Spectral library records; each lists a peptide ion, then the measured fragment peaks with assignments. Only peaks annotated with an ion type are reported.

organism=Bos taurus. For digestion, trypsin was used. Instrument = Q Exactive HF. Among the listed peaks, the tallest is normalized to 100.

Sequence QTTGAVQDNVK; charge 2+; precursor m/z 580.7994
84.05 <24> = immonium Q-NH3, 101.07 <43> = a1,
129.10 <24> = y1-H2O, 147.11 <44> = y1,
212.10 <42> = b2-H2O, 230.11 <44> = b2,
371.16 <86> = b4-NH3, 442.19 <32> = b5-NH3,
571.80 <100> = p-H2O^2, 586.28 <24> = y5-NH3,
603.31 <64> = y5, 702.38 <84> = y6,
773.41 <37> = y7, 830.43 <60> = y8,
897.40 <37> = b9-H2O, 931.48 <69> = y9
P(correct): 99%